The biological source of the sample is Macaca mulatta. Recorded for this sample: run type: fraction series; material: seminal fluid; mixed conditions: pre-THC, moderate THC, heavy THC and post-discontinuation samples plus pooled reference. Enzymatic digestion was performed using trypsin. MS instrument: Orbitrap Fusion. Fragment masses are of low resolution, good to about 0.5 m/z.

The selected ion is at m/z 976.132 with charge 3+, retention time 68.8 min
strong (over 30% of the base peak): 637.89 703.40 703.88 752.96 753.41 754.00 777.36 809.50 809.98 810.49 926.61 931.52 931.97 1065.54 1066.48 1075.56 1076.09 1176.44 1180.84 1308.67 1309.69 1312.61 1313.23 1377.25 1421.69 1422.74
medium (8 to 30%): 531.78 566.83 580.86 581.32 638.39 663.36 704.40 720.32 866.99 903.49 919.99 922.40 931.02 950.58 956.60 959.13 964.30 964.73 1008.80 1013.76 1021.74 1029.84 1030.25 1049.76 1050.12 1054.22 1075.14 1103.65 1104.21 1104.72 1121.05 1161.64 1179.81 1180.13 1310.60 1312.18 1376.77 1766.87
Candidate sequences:
1) [TMTpro]-C[Carbamidomethyl]STHITGVNMVLNEC[Carbamidomethyl]QGGSC[Carbamidomethyl]IQR isolated at M+1, probable, 90%
Mods: a TMTpro tag on the N-terminus, carbamidomethylation on C1, carbamidomethylation on C15 and carbamidomethylation on C20 | Calculated monoisotopic mass: 2924.3686 Da | Intensity explained: 37% | Observed mass: 2925.374 Da (M+1 peak) | Residues whose order the peaks leave open: C1-I5, T6-V8, M10-V11, N13-E14, C15-Q16, S19-I21, Q22-R23
Annotated peaks: y5 at 663.36 | y6 at 720.32 | y7 at 777.36 | y9 at 1065.54 | y11 at 1308.67 | y12 at 1421.69 | b5 at 903.49 | b8++ at 580.86 | b9++ at 637.89 | b11++ at 752.96 | b12++ at 809.50 | b14++ at 931.02 | b16++ at 1075.14 | b17++ at 1103.65 | b21++ at 1312.61 | b10++ or y6-NH3 at 703.40 | y9 isotope at 1066.48 | y11 isotope at 1309.69